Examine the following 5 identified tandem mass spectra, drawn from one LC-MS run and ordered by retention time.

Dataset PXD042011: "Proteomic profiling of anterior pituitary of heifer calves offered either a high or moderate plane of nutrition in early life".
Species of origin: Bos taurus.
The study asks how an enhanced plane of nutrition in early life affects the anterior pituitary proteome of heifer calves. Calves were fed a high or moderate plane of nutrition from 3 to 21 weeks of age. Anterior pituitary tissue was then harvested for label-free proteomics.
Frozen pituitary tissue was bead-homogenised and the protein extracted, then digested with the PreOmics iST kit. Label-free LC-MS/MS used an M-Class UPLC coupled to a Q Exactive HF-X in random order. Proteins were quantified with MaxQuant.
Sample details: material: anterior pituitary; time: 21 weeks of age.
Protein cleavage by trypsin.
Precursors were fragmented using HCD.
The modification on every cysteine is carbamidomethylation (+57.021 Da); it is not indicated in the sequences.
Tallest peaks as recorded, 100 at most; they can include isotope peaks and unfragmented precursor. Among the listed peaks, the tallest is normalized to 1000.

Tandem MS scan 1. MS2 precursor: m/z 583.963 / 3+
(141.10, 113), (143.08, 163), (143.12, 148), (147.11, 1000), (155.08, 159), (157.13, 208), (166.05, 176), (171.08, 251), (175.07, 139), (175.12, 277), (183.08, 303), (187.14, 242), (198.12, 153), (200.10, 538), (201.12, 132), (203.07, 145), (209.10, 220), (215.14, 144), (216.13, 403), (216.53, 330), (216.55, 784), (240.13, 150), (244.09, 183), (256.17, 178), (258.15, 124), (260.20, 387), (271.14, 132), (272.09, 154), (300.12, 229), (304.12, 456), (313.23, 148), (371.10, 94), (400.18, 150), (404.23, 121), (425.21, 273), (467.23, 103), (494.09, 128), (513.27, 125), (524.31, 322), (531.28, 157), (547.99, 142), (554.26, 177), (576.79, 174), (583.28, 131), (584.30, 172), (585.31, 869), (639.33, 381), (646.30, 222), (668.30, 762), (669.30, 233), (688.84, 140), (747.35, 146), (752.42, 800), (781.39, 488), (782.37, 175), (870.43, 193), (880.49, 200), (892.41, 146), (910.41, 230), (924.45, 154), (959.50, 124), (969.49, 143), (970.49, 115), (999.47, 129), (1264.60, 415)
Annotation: y1 = 175.12, y3 = 425.21, y4 = 554.26, y5 = 668.30, y6 = 781.39, b2 = 200.10, b3 = 271.14, b9 = 870.43, b10 = 969.49, b2-NH3 = 183.08, y5 M+1 = 669.30, b10 M+1 = 970.49
Peptide matches:
* AQASKPASEVLNEYSR (99%)
Chemical formula: C74H120N22O27; Taxon: Bos taurus; Residues whose order the peaks leave open: A1-Q2, S4-E9, Y14-S15

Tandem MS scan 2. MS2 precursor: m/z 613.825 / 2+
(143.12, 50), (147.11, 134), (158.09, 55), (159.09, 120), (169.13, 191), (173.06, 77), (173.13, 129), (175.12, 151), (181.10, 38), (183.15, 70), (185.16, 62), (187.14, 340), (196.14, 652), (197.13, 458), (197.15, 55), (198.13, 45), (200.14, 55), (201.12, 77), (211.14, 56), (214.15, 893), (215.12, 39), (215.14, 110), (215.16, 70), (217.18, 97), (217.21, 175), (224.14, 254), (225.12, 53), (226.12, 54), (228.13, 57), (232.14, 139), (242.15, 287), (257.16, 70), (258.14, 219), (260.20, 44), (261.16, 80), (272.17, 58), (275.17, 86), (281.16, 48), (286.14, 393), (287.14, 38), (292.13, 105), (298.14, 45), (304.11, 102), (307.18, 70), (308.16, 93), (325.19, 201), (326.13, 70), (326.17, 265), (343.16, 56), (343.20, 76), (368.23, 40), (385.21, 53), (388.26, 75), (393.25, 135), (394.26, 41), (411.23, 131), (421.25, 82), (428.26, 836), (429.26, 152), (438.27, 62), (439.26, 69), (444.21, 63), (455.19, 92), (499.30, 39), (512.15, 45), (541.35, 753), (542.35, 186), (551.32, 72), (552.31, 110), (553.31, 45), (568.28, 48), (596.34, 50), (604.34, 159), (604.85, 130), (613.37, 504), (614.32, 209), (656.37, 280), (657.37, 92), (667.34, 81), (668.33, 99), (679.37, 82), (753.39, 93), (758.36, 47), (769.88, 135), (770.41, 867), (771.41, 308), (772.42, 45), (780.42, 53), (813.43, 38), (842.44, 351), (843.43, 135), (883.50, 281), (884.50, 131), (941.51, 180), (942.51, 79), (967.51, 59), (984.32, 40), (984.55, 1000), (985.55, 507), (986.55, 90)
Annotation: y1 = 147.11, y2 = 275.17, y3 = 388.26, y4 = 551.32, y5 = 679.37, y6 = 842.44, y7 = 941.51, b2 = 173.06, b3 = 286.14, b4 = 385.21, y2-H2O = 257.16, a3 = 258.14, b3 M+1 = 287.14, y7 M+1 = 942.51
Peptide matches:
* DGLVYQYLQK (90%)
Chemical formula: C57H87N13O17; Taxon: Bos taurus; Residues whose order the peaks leave open: D1-G2

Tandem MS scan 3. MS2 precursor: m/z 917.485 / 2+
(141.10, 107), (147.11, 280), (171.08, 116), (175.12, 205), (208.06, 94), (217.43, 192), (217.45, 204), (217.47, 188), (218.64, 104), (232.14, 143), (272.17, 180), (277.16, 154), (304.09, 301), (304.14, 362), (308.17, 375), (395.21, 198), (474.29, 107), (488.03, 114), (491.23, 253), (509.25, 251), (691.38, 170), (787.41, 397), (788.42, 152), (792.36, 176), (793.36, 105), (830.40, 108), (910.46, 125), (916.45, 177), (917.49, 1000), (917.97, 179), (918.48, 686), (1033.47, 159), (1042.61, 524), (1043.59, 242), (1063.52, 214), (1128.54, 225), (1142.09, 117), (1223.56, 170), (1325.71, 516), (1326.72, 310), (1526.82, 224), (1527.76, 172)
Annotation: y1 = 175.12, y9 = 1042.61, y12 = 1325.71, y14 = 1526.82, b3 = 308.17, b4 = 395.21, b5 = 509.25, b8 = 792.36, b5-H2O = 491.23, precursor 2+ = 917.49, y12 M+1 = 1326.72
Peptide matches:
* AVHSNPADPALWSLLSR (90%)
Chemical formula: C82H128N24O24; Taxon: Bos taurus; Residues whose order the peaks leave open: A1-H3, P6-D8, P9-S16

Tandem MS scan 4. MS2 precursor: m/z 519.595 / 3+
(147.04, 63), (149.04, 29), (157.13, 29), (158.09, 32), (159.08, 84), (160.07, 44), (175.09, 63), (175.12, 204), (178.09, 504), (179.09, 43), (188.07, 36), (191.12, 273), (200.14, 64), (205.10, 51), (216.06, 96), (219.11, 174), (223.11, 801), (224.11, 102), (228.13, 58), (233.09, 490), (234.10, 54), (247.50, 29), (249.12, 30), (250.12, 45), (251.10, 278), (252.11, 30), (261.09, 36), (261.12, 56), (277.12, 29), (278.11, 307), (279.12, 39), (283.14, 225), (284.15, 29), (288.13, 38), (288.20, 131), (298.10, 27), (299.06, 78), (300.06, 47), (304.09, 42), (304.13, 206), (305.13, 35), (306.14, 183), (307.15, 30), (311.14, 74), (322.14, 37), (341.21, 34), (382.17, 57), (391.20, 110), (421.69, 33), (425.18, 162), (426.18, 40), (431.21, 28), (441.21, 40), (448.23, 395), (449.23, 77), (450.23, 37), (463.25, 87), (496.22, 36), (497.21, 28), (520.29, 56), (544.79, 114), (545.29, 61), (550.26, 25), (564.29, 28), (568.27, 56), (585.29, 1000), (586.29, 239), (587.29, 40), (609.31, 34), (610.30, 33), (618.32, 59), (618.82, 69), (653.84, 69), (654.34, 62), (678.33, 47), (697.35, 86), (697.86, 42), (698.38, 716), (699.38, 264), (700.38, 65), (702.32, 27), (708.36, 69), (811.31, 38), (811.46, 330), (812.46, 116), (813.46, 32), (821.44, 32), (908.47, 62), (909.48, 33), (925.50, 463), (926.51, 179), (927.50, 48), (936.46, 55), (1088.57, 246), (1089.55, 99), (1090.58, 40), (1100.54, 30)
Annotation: y1 = 175.12, y2 = 288.20, y3 = 448.23, y4 = 585.29, y5 = 698.38, y6 = 811.46, y7 = 925.50, y7 2+ = 463.25, y8 = 1088.57, y8 2+ = 544.79, y9 2+ = 618.32, y10 2+ = 653.84, y11 2+ = 697.35, b2 = 251.10, b3 = 322.14, y1-NH3 = 158.09, y3-NH3 = 431.21, y4-NH3 = 568.27, y7-NH3 = 908.47, b2-H2O = 233.09, b3-H2O = 304.13, a2 = 223.11, internal SA = 159.08, internal AF-CO = 191.12, internal NL-CO = 200.14, internal AF = 219.11, internal NL = 228.13, internal YN-CO = 250.12, internal YN = 278.11, internal FY-CO = 283.14, internal SAF-H2O = 288.13, internal HC = 298.10, internal SAF = 306.14, internal FY = 311.14, internal AFY = 382.17, internal YNL = 391.20, internal FYN = 425.18, internal AFYN = 496.22, a2 M+1 = 224.11, b2-H2O M+1 = 234.10, b2 M+1 = 252.11, internal YN M+1 = 279.12, internal FY-CO M+1 = 284.15, b3-H2O M+1 = 305.13, internal SAF M+1 = 307.15, internal FYN M+1 = 426.18, y3 M+1 = 449.23, y8 2+ M+1 = 545.29, y4 M+1 = 586.29, y4 M+2 = 587.29, y9 2+ M+1 = 618.82, y10 2+ M+1 = 654.34, y11 2+ M+1 = 697.86, y5 M+1 = 699.38, y5 M+2 = 700.38, y6 M+1 = 812.46, y6 M+2 = 813.46, y7 M+1 = 926.51
Peptide matches:
* YSAFYNLLHCLR (99%)
Chemical formula: C72H105N19O18S; Residues whose order the peaks leave open: none

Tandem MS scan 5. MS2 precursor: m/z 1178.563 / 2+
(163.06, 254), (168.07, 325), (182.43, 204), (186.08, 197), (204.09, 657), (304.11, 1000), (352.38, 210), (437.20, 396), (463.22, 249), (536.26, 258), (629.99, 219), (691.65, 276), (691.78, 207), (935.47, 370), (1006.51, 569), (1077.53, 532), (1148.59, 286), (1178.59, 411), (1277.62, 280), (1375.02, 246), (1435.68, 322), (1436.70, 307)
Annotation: y3 = 437.20, y4 = 536.26, y9 = 935.47, y10 = 1006.51, y11 = 1077.53, y12 = 1148.59, y13 = 1277.62, y15 = 1435.68, b4 = 463.22, y15 M+1 = 1436.70
Peptide matches:
* SFVEVTEEGTEAAAATGAVVMMR (90%)
Chemical formula: C99H162N26O36S2; Taxon: Bos taurus; Residues whose order the peaks leave open: S1-E4, V5-E8, G9-T10, A15-V19, M21-R23